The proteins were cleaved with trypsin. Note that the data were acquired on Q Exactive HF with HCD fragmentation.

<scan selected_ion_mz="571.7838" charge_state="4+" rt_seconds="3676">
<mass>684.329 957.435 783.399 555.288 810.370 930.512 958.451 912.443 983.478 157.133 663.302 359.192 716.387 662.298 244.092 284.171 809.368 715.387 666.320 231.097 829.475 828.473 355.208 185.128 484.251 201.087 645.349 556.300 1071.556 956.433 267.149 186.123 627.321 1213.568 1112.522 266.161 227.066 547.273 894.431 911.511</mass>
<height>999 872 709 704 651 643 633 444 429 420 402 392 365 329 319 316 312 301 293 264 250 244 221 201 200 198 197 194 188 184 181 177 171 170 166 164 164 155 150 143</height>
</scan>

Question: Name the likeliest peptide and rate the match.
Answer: DQQVRPSFITEAEVEAEAHK (99%)

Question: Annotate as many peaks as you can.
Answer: 284.171 (y2 +HK); 355.208 (y3 +A); 484.251 (y4 +E); 555.288 (y5 +A); 684.329 (y6 +E); 783.399 (y7 +V); 912.443 (y8 +E); 983.478 (y9 +A); 1112.522 (y10 +E); 1213.568 (y11 +T); 244.092 (b2 +DQ); 627.321 (b5 +QVR); 1071.556 (b9); 266.161 (y2-H2O); 666.320 (y6-H2O); 894.431 (y8-H2O); 227.066 (b2-NH3); 201.087 (int(EA)); 231.097 (int(TE))

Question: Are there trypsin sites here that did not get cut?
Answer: Zero missed sites.

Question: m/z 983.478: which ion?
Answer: The ion y9 gives the peak at m/z 983.478; it corresponds to the last 9 residues (AEVEAEAHK), charge 1+.

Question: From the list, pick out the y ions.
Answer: y2, y3, y4, y5, y6, y7, y8, y9, y10 and y11.